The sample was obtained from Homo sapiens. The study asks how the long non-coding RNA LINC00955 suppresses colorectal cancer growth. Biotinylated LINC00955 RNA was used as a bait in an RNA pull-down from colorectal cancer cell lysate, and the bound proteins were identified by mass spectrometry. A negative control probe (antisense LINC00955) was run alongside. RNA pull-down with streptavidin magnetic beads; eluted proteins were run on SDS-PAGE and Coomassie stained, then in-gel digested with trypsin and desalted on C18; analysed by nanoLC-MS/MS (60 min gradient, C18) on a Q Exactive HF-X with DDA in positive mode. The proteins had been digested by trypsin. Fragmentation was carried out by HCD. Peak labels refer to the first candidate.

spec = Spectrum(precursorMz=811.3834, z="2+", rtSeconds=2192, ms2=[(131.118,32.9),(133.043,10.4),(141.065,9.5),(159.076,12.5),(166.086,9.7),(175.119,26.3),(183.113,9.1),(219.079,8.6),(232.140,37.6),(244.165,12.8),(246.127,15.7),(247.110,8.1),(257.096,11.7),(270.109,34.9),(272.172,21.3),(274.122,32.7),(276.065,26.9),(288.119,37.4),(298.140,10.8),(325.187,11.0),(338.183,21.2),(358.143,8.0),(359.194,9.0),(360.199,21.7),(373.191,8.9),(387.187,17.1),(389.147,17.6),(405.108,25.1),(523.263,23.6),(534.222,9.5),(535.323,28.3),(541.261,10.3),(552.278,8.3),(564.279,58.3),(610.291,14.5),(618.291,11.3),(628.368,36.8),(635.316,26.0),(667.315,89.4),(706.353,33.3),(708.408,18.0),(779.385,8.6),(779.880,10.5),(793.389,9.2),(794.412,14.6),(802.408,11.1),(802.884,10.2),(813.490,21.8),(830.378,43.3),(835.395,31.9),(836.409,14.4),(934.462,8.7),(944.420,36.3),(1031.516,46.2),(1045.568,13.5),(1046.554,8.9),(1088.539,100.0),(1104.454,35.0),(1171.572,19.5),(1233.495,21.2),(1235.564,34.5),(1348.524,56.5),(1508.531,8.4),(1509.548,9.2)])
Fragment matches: 175.119 y1+ +R, 338.183 y2+ +Y, 564.279 y4+ +PE, 635.316 y5+ +A, 706.353 y6+ +A, 835.395 y7+ +E, 934.462 y8+ +V, 1031.516 y9+ +P, 1088.539 y10+ +G, 1235.564 y11+ +M[Oxidation], 618.291 y11++, 159.076 b2+ +AS, 288.119 b3+ +E, 387.187 b4+ +V, 534.222 b5+ +M[Oxidation], 1171.572 y11-CH4SO+, 141.065 b2-H2O+, 270.109 b3-H2O+, 359.194 a4+, 779.385 prec-CH4SO++, 298.140 int APE, 779.880 prec-CH4SO++ 13C
Proposed sequence: ASEVM[Oxidation]GPVEAAPEYR 0.99
Modifications: oxidation on M5; Calculated monoisotopic mass: 1620.7454 Da; Intensity explained: 40%; Cleavages seen: 12 of 14; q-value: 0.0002; From protein: U4/U6 small nuclear ribonucleoprotein Prp31 (PRPF31, Q8WWY3); Protein's organism: Homo sapiens
Further peaks fit a co-eluting peptide: IC[Carbamidomethyl]DEC[Carbamidomethyl]NYGSYQGR, 2+, precursor 811.32. Ions: 232.140 y2+, 274.122 b2+, 360.199 y3+, 389.147 b3+, 523.263 y4+, 610.291 y5+, 667.315 y6+, 830.378 y7+, 944.420 y8+, 1104.454 y9+, 1233.495 y10+, 1348.524 y11+